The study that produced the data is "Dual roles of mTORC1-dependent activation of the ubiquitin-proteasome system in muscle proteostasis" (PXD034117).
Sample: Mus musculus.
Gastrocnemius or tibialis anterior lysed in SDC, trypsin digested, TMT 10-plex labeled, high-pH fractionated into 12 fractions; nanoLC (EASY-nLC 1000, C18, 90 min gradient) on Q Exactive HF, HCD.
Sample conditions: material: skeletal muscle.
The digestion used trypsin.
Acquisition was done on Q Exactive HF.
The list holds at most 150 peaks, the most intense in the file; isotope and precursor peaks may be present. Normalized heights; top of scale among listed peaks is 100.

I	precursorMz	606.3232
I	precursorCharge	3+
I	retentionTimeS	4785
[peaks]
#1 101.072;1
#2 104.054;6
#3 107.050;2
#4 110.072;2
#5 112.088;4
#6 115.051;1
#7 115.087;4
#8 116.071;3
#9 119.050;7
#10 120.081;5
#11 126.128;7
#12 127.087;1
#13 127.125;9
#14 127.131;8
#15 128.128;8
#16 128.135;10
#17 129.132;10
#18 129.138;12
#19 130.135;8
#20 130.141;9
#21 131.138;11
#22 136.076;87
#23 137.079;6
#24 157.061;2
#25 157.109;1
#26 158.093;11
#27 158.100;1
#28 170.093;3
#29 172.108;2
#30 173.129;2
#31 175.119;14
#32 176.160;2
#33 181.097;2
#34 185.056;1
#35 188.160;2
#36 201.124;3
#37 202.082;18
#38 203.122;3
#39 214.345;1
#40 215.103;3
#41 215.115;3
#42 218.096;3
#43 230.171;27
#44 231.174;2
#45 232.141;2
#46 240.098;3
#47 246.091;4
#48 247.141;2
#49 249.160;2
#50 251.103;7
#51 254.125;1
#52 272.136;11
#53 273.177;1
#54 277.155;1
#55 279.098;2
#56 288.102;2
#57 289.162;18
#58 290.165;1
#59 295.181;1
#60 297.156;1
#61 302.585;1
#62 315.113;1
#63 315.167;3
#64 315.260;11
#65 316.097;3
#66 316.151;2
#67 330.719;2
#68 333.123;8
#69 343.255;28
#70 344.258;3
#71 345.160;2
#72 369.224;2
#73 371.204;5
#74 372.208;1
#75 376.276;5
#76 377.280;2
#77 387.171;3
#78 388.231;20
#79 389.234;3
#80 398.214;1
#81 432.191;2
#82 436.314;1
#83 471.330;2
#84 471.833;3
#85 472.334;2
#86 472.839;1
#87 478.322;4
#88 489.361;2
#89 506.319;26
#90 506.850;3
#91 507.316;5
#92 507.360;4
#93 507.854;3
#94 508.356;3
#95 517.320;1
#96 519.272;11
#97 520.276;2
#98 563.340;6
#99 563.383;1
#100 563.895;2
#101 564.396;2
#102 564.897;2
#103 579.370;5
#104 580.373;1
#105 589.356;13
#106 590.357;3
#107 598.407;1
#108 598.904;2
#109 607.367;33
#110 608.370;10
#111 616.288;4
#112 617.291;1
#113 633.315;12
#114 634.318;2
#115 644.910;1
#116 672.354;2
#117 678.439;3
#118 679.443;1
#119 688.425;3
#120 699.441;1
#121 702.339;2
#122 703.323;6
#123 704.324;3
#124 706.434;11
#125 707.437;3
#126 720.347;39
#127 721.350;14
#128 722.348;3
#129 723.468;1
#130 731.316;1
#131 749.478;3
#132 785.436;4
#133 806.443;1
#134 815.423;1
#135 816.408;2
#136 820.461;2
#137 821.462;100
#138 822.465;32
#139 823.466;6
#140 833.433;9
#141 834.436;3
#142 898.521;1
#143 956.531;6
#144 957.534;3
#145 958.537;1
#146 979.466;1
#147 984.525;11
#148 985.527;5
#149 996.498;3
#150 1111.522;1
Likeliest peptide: [TMT6plex]-LYTVDYLSNMVGGR
Est. probability: 99%
Mods: a TMT 6/10/11-plex tag on the N-terminus
Elemental formula: C78[13C]4H130N19[15N]O24S
Theoretical neutral mass: 1815.9392 Da
Precursor mass error: +4.7 ppm
Intensity explained: 82%
Bonds covered: 12 of 13
Source protein: Bleomycin hydrolase (Blmh, Q8R016)
Residues: 283-296
Interpreted peaks: 821.462 b5, 136.076 Y immonium, 720.347 y7, 822.465 b5 isotope, 343.255 b1, 230.171 cleaved tag, 506.319 b2, 388.231 y4, 202.082 internal SN, 289.162 y3, 175.119 y1, 721.350 y7 isotope, 589.356 b3-H2O, 633.315 y6, 129.138 tag reporter, 131.138 tag reporter, 984.525 b6, 158.093 y1-NH3, 519.272 y5, 272.136 y3-NH3, 315.260 a1, 706.434 b4, 129.132 tag reporter, 128.135 tag reporter, 130.141 tag reporter, 127.125 tag reporter, 833.433 y8, 333.123 internal SNM, 127.131 tag reporter, 130.135 tag reporter, 128.128 tag reporter, 251.103 internal DY-CO, 126.128 tag reporter, 137.079 Y immonium isotope, 104.054 M immonium, 703.323 y7-NH3, 823.466 b5 2nd isotope, 956.531 a6, 579.370 a3, 985.527 b6 isotope, 371.204 y4-NH3, 478.322 a2, 246.091 internal NM, 112.088 R-NH3 immonium, 616.288 y6-NH3, 722.348 y7 2nd isotope, 215.115 y2-NH3, 344.258 b1 isotope, 218.096 internal NM-CO, 678.439 a4, 389.234 y4 isotope, 707.437 b4 isotope, 688.425 b4-H2O, 834.436 y8 isotope, 590.357 b3-H2O isotope, 215.103 internal VD, 996.498 y9, 201.124 internal TV, 957.534 a6 isotope, 315.167 internal LSN, 704.324 y7-NH3 isotope, 634.318 y6 isotope, 249.160 internal YL-CO, 232.141 y2, 279.098 internal DY, 173.129 internal TV-CO, 231.174 cleaved tag isotope, 702.339 y7-H2O, 816.408 y8-NH3, 345.160 internal NMV, 520.276 y5 isotope, 432.191 internal SNMV, 316.151 internal TVD, 277.155 internal YL, 1111.522 y10, 115.051 internal GG, 297.156 internal LSN-H2O, 617.291 y6-NH3 isotope, 372.208 y4-NH3 isotope, 815.423 y8-H2O, 315.113 internal SNM-H2O, 290.165 y3 isotope, 679.443 a4 isotope, 157.109 y1-H2O, 979.466 y9-NH3, 958.537 a6 2nd isotope, 580.373 a3 isotope